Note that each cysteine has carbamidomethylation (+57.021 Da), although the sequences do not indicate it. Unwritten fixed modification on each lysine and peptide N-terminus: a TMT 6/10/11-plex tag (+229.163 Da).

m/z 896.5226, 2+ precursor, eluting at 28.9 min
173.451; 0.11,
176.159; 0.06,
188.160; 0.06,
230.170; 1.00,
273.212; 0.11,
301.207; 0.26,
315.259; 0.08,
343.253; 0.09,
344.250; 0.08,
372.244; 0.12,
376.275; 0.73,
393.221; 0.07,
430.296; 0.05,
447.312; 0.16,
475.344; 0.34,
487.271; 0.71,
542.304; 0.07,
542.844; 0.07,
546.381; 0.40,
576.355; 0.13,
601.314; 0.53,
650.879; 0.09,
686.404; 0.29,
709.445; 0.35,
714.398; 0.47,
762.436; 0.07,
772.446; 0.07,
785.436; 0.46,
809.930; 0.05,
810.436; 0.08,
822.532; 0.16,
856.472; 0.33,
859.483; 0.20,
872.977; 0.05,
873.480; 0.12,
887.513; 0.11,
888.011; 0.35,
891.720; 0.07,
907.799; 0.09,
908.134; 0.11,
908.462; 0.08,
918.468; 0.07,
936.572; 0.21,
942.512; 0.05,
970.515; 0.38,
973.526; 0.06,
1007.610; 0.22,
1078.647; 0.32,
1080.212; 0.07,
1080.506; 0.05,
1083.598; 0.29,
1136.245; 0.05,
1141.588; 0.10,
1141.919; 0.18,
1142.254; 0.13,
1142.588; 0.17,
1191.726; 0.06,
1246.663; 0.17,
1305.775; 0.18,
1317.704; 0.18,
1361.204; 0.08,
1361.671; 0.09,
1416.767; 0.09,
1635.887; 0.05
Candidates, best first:
- AADNIAANLYAVK - confident, 99%
Mods: only the fixed ones; Theoretical neutral mass: 1791.0296 Da; Matched intensity: 74%; Backbone bonds with an ion: 12 of 12; Measured neutral mass: 1791.031 Da; Order not fixed by the main ion series: none
Fragment annotation:
173.451; 0.11 (none),
176.159; 0.06 (none),
188.160; 0.06 (none),
230.170; 1.00 (whole tag),
273.212; 0.11 (a1),
301.207; 0.26 (b1),
315.259; 0.08 (none),
343.253; 0.09 (none),
344.250; 0.08 (a2),
372.244; 0.12 (b2),
376.275; 0.73 (y1),
393.221; 0.07 (none),
430.296; 0.05 (none),
447.312; 0.16 (none),
475.344; 0.34 (y2),
487.271; 0.71 (b3),
542.304; 0.07 (none),
542.844; 0.07 (none),
546.381; 0.40 (y3),
576.355; 0.13 (none),
601.314; 0.53 (b4),
650.879; 0.09 (none),
686.404; 0.29 (a5),
709.445; 0.35 (y4),
714.398; 0.47 (b5),
762.436; 0.07 (none),
772.446; 0.07 (none),
785.436; 0.46 (b6),
809.930; 0.05 (none),
810.436; 0.08 (none),
822.532; 0.16 (y5),
856.472; 0.33 (b7),
859.483; 0.20 (none),
872.977; 0.05 (none),
873.480; 0.12 (none),
887.513; 0.11 (prec-H2O^2),
888.011; 0.35 (prec-NH3^2),
891.720; 0.07 (none),
907.799; 0.09 (none),
908.134; 0.11 (none),
908.462; 0.08 (none),
918.468; 0.07 (none),
936.572; 0.21 (y6),
942.512; 0.05 (none),
970.515; 0.38 (b8),
973.526; 0.06 (none),
1007.610; 0.22 (y7),
1078.647; 0.32 (y8),
1080.212; 0.07 (none),
1080.506; 0.05 (none),
1083.598; 0.29 (b9),
1136.245; 0.05 (none),
1141.588; 0.10 (none),
1141.919; 0.18 (none),
1142.254; 0.13 (none),
1142.588; 0.17 (none),
1191.726; 0.06 (y9),
1246.663; 0.17 (b10),
1305.775; 0.18 (y10),
1317.704; 0.18 (b11),
1361.204; 0.08 (none),
1361.671; 0.09 (none),
1416.767; 0.09 (b12),
1635.887; 0.05 (none)
Looks chimeric with: ITGKPESEIESDTDRDNFLNPWEAK/4 at m/z 895.47, with y2 at 447.312 | y3 at 576.355 | y4 at 762.436 | y5 at 859.483 | y6 at 973.526

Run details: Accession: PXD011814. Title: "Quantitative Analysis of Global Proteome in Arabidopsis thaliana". The biological source of the sample is Arabidopsis thaliana. Quantitative proteomics of Arabidopsis thaliana seedlings comparing the gr1 mutant with wild type. Samples were TMT 6-plex labelled, pooled and fractionated by high pH reverse-phase HPLC, so each run is one fraction of the mixed sample. Conditions of this sample: material: seedling. Peptides were generated by digestion with trypsin. Spectra were acquired by HCD fragmentation; the instrument was Q Exactive.